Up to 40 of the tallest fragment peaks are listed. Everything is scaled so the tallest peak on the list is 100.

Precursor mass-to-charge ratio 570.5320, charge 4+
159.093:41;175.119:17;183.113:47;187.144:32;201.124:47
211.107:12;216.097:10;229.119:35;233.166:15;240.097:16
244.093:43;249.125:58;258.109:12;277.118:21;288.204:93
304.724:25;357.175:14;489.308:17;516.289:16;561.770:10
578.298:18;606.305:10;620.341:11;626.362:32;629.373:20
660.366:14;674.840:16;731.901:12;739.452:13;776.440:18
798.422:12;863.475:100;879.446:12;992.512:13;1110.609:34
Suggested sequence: EVEQQGFLHLGEHDGSLDLR
Confidence in the match: 0.90
Mods: none
Chemical formula: C98H151N29O34
Theoretical neutral mass: 2278.0978 Da
Mass error: +0.5 ppm
Explained intensity: 28%
Bond coverage: 6 of 19
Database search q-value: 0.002
Source protein: Transmembrane channel-like protein 5 (TMC5, Q6UXY8)
Organism: Homo sapiens
Observed mass: 2278.099 Da
Annotated peaks: y1 = 175.119, a2 = 201.124, b2-H2O = 211.107, b2 = 229.119, y2 = 288.204, internal VEQ = 357.175, y11^2 = 606.305, y6 = 660.366, y12^2 = 674.840

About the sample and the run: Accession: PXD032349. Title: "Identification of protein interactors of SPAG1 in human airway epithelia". The sample was taken from Homo sapiens. The peptides result from digestion with trypsin. The spectra come from Q Exactive HF, and fragmentation was by HCD.